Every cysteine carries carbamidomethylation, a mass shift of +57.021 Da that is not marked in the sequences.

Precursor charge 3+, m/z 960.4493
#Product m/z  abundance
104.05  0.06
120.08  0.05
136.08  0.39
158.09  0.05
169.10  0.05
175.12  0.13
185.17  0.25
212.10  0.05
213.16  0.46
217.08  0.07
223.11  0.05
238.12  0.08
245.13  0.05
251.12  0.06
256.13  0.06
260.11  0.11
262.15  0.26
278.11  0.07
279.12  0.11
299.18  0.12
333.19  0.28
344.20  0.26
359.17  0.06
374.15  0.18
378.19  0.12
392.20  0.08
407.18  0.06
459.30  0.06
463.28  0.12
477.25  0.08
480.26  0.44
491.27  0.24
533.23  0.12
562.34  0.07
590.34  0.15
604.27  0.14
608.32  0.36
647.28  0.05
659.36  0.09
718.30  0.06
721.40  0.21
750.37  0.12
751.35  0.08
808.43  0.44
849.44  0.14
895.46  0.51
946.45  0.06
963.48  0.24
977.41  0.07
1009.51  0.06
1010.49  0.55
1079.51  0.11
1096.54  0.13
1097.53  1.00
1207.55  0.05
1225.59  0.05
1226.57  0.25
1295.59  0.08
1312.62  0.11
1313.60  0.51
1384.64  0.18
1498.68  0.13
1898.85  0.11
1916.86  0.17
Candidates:
* VLMFVCVNPASYNASESN[Deamidated]SSLQFASR (near certain, 98%)
PTMs: deamidation on N18 | Elemental formula: C124H191N33O42S2 | Calculated mass: 2878.3266 Da | Precursor error: -0.2 ppm | Cleavages seen: 21 of 25 | Measured neutral mass: 2878.326 Da
Peak identities: 104.05 -> imm(M), 120.08 -> imm(F), 136.08 -> imm(Y), 158.09 -> y1-NH3, 169.10 -> internal PA, 175.12 -> y1, 185.17 -> a2, 212.10 -> internal NP, 213.16 -> b2, 217.08 -> internal SE, 238.12 -> internal PAS-H2O, 245.13 -> internal LM, 251.12 -> internal MF-CO, 256.13 -> internal PAS, 260.11 -> internal VC, 262.15 -> y2, 278.11 -> internal YN, 279.12 -> internal MF, 333.19 -> y3, 344.20 -> b3, 359.17 -> internal VCV, 374.15 -> internal CVN, 378.19 -> internal MFV, 392.20 -> internal LMF, 407.18 -> internal FVC, 463.28 -> a4, 480.26 -> y4, 491.27 -> b4, 533.23 -> internal PASYN, 562.34 -> a5, 590.34 -> b5, 604.27 -> internal PASYNA, 608.32 -> y5, 721.40 -> y6, 750.37 -> b6, 808.43 -> y7, 849.44 -> b7, 895.46 -> y8, 946.45 -> b8-NH3, 963.48 -> b8, 1010.49 -> y9, 1079.51 -> y10-H2O, 1097.53 -> y10, 1226.57 -> y11, 1295.59 -> y12-H2O, 1313.60 -> y12, 1384.64 -> y13, 1498.68 -> y14, 1898.85 -> y18-H2O, 1916.86 -> y18

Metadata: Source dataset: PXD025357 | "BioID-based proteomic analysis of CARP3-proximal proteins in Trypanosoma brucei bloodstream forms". Organism: Trypanosoma brucei. The sample: material: cells; time: bloodstream form. Digestion enzyme: trypsin. Measured on Q Exactive. Peaks come from MaxQuant's processed lists, in which most multiply charged fragments are given as 1+.